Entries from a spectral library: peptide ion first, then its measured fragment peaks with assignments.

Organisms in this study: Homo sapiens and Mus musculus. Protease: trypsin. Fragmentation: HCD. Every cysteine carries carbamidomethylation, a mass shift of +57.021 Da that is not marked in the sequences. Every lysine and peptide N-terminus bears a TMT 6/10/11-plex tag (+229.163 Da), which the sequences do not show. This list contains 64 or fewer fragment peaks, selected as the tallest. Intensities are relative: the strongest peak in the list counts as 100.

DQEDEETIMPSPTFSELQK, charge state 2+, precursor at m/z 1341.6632
x=115.220, RelativeIntensity=5.6
x=178.300, RelativeIntensity=18.2
x=188.159, RelativeIntensity=9.0
x=200.809, RelativeIntensity=9.1
x=230.169, RelativeIntensity=100.0, assignment=cleaved tag
x=240.726, RelativeIntensity=10.1
x=273.212, RelativeIntensity=9.3
x=274.971, RelativeIntensity=9.1
x=345.196, RelativeIntensity=40.9, assignment=b1+
x=376.275, RelativeIntensity=49.4, assignment=y1+
x=473.255, RelativeIntensity=18.8, assignment=b2+
x=473.328, RelativeIntensity=29.0
x=504.333, RelativeIntensity=31.3, assignment=y2+
x=574.303, RelativeIntensity=10.9, assignment=a3+
x=602.297, RelativeIntensity=23.3, assignment=b3+
x=617.419, RelativeIntensity=40.2, assignment=y3+
x=642.423, RelativeIntensity=15.7
x=717.324, RelativeIntensity=68.8, assignment=b4+
x=754.500, RelativeIntensity=17.2
x=755.507, RelativeIntensity=32.2
x=818.373, RelativeIntensity=14.9, assignment=a5+
x=846.370, RelativeIntensity=31.0, assignment=b5+
x=868.592, RelativeIntensity=24.7
x=869.588, RelativeIntensity=35.4
x=947.401, RelativeIntensity=15.2
x=948.425, RelativeIntensity=13.6
x=975.403, RelativeIntensity=41.5, assignment=b6+
x=1032.436, RelativeIntensity=15.6
x=1058.450, RelativeIntensity=25.1, assignment=b7-H2O+
x=1076.455, RelativeIntensity=50.9, assignment=b7+
x=1161.556, RelativeIntensity=24.4
x=1171.524, RelativeIntensity=24.9, assignment=b8-H2O+
x=1178.651, RelativeIntensity=29.3, assignment=y8+
x=1189.540, RelativeIntensity=36.9, assignment=b8+
x=1320.576, RelativeIntensity=30.7, assignment=b9+
x=1362.738, RelativeIntensity=39.0, assignment=y10+
x=1494.786, RelativeIntensity=26.6
Est. probability: 0.99

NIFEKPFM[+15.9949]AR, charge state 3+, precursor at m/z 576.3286
x=110.071, RelativeIntensity=1.2
x=120.080, RelativeIntensity=1.6, assignment=Imm-F
x=158.092, RelativeIntensity=1.5, assignment=y1-NH3+
x=175.118, RelativeIntensity=5.9, assignment=y1+
x=200.150, RelativeIntensity=1.4
x=230.137, RelativeIntensity=2.5
x=230.169, RelativeIntensity=11.0, assignment=cleaved tag
x=246.156, RelativeIntensity=1.6, assignment=y2+
x=248.180, RelativeIntensity=2.1
x=273.211, RelativeIntensity=1.2
x=287.158, RelativeIntensity=2.3
x=301.244, RelativeIntensity=1.4
x=312.166, RelativeIntensity=1.0
x=316.218, RelativeIntensity=1.3, assignment=a1+
x=343.254, RelativeIntensity=1.0
x=344.212, RelativeIntensity=5.0, assignment=b1+
x=376.275, RelativeIntensity=2.5
x=429.302, RelativeIntensity=1.8, assignment=a2+
x=457.296, RelativeIntensity=4.5, assignment=b2+
x=465.789, RelativeIntensity=3.3
x=531.838, RelativeIntensity=4.1
x=545.835, RelativeIntensity=14.9, assignment=b5++
x=548.991, RelativeIntensity=1.4
x=549.320, RelativeIntensity=2.0
x=554.662, RelativeIntensity=2.2
x=554.995, RelativeIntensity=100.0, assignment=prec-CH4SO+++
x=570.326, RelativeIntensity=2.1, assignment=prec-H2O+++
x=571.321, RelativeIntensity=4.0
x=573.314, RelativeIntensity=3.2, assignment=y5-CH4SO+
x=603.844, RelativeIntensity=2.7
x=604.359, RelativeIntensity=3.4, assignment=b3+
x=653.899, RelativeIntensity=18.3
x=660.386, RelativeIntensity=2.2
x=667.896, RelativeIntensity=4.8, assignment=b7++
x=705.415, RelativeIntensity=1.1, assignment=a4+
x=709.413, RelativeIntensity=3.9
x=717.409, RelativeIntensity=4.1
x=733.408, RelativeIntensity=3.5, assignment=b4+
x=741.419, RelativeIntensity=1.4, assignment=b8++
x=744.415, RelativeIntensity=1.3
x=744.921, RelativeIntensity=3.8
x=750.425, RelativeIntensity=1.1
x=752.925, RelativeIntensity=5.2
x=753.427, RelativeIntensity=13.3
x=753.927, RelativeIntensity=24.9
x=776.923, RelativeIntensity=1.1
x=777.422, RelativeIntensity=1.3
x=778.416, RelativeIntensity=1.3
x=785.431, RelativeIntensity=2.5
x=785.930, RelativeIntensity=4.3
x=934.539, RelativeIntensity=1.1
x=994.577, RelativeIntensity=1.0, assignment=y6+
x=1348.724, RelativeIntensity=1.2
x=1350.726, RelativeIntensity=2.1
x=1352.730, RelativeIntensity=1.1
Est. probability: 0.99

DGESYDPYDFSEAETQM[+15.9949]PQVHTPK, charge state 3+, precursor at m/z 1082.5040
x=110.071, RelativeIntensity=4.4, assignment=Imm-H
x=120.080, RelativeIntensity=5.7, assignment=Imm-F
x=198.123, RelativeIntensity=2.3, assignment=int(PQ-CO)
x=201.086, RelativeIntensity=3.3, assignment=int(EA)
x=213.086, RelativeIntensity=2.8, assignment=int(DP)
x=217.081, RelativeIntensity=2.8, assignment=int(ES)
x=226.118, RelativeIntensity=12.2, assignment=int(PQ)
x=230.113, RelativeIntensity=4.2, assignment=int(TQ)
x=230.170, RelativeIntensity=16.5, assignment=cleaved tag
x=233.128, RelativeIntensity=4.0
x=235.108, RelativeIntensity=3.0, assignment=int(FS)
x=237.134, RelativeIntensity=2.3, assignment=int(VH)
x=239.113, RelativeIntensity=4.7, assignment=int(HT)
x=288.118, RelativeIntensity=2.5, assignment=int(SEA)
x=309.154, RelativeIntensity=2.5
x=325.186, RelativeIntensity=7.0, assignment=int(PQV)
x=332.124, RelativeIntensity=3.2
x=345.197, RelativeIntensity=8.6, assignment=b1+
x=347.215, RelativeIntensity=4.7, assignment=y4-H2O++
x=356.221, RelativeIntensity=2.3, assignment=y4++
x=376.150, RelativeIntensity=25.1, assignment=int(YDP)
x=376.275, RelativeIntensity=20.3, assignment=y1+
x=393.187, RelativeIntensity=2.5
x=396.749, RelativeIntensity=2.3, assignment=y5-H2O++
x=402.218, RelativeIntensity=3.1, assignment=b2+
x=462.246, RelativeIntensity=2.6, assignment=int(PQVH)
x=472.325, RelativeIntensity=3.0
x=473.328, RelativeIntensity=100.0, assignment=y2+
x=491.177, RelativeIntensity=4.4, assignment=int(DPYD)
x=497.221, RelativeIntensity=3.3
x=503.265, RelativeIntensity=3.7, assignment=a3+
x=509.306, RelativeIntensity=3.9, assignment=y7-H2O++
x=518.309, RelativeIntensity=7.2, assignment=y7++
x=523.218, RelativeIntensity=2.3, assignment=int(PYDF)
x=530.350, RelativeIntensity=4.1
x=531.260, RelativeIntensity=14.7, assignment=b3+
x=545.282, RelativeIntensity=4.0
x=556.364, RelativeIntensity=4.5, assignment=y3-H2O+
x=559.827, RelativeIntensity=2.1
x=561.399, RelativeIntensity=2.3
x=563.293, RelativeIntensity=2.8, assignment=int(PQVHT)
x=574.376, RelativeIntensity=25.8, assignment=y3+
x=590.298, RelativeIntensity=2.6, assignment=a4+
x=618.293, RelativeIntensity=10.9, assignment=b4+
x=693.423, RelativeIntensity=8.0, assignment=y4-H2O+
x=711.435, RelativeIntensity=19.2, assignment=y4+
x=753.357, RelativeIntensity=7.0, assignment=a5+
x=763.346, RelativeIntensity=2.1, assignment=b5-H2O+
x=781.355, RelativeIntensity=11.6, assignment=b5+
x=810.501, RelativeIntensity=5.5, assignment=y5+
x=824.398, RelativeIntensity=3.9
x=878.370, RelativeIntensity=5.1, assignment=b6-H2O+
x=895.382, RelativeIntensity=2.2
x=896.382, RelativeIntensity=95.6, assignment=b6+
x=993.435, RelativeIntensity=2.6, assignment=b7+
x=1017.596, RelativeIntensity=3.3, assignment=y7-H2O+
x=1035.612, RelativeIntensity=12.9, assignment=y7+
x=1118.651, RelativeIntensity=3.6, assignment=y8-CH4SO+
x=1128.502, RelativeIntensity=2.5, assignment=a8+
x=1156.499, RelativeIntensity=7.6, assignment=b8+
x=1271.523, RelativeIntensity=21.3, assignment=b9+
x=1418.592, RelativeIntensity=4.3, assignment=b10+
x=1505.631, RelativeIntensity=3.1, assignment=b11+
x=1634.665, RelativeIntensity=2.8, assignment=b12+
Est. probability: 0.99

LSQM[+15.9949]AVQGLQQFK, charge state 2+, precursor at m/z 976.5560
x=118.819, RelativeIntensity=3.9
x=152.998, RelativeIntensity=4.6
x=153.205, RelativeIntensity=5.2
x=155.659, RelativeIntensity=4.7
x=161.144, RelativeIntensity=4.8
x=178.293, RelativeIntensity=6.8
x=182.815, RelativeIntensity=5.3
x=230.170, RelativeIntensity=79.7, assignment=cleaved tag
x=295.892, RelativeIntensity=6.2
x=315.259, RelativeIntensity=11.4, assignment=a1+
x=343.255, RelativeIntensity=16.8, assignment=b1+
x=376.275, RelativeIntensity=33.1, assignment=y1+
x=430.285, RelativeIntensity=13.6, assignment=b2+
x=523.343, RelativeIntensity=24.1, assignment=y2+
x=530.348, RelativeIntensity=12.7, assignment=a3+
x=558.343, RelativeIntensity=17.4, assignment=b3+
x=641.390, RelativeIntensity=10.5
x=651.401, RelativeIntensity=11.7, assignment=y3+
x=684.431, RelativeIntensity=7.9
x=705.366, RelativeIntensity=7.0
x=712.415, RelativeIntensity=24.9, assignment=b5-CH4SO+
x=740.602, RelativeIntensity=7.6
x=779.456, RelativeIntensity=15.7, assignment=y4+
x=783.494, RelativeIntensity=8.9
x=811.487, RelativeIntensity=17.6, assignment=b6-CH4SO+
x=875.487, RelativeIntensity=11.2, assignment=b6+
x=902.029, RelativeIntensity=14.0
x=936.042, RelativeIntensity=15.2
x=939.539, RelativeIntensity=14.0, assignment=b7-CH4SO+
x=943.474, RelativeIntensity=8.9
x=944.554, RelativeIntensity=100.0, assignment=prec-CH4SO++
x=949.564, RelativeIntensity=19.2, assignment=y6+
x=996.557, RelativeIntensity=7.9
x=1060.585, RelativeIntensity=15.5
x=1077.621, RelativeIntensity=19.4, assignment=y7+
x=1109.627, RelativeIntensity=8.5
x=1176.681, RelativeIntensity=15.4, assignment=y8+
x=1247.760, RelativeIntensity=8.1
x=1730.986, RelativeIntensity=10.2
x=1731.958, RelativeIntensity=15.6
x=1732.984, RelativeIntensity=11.4
Est. probability: 0.99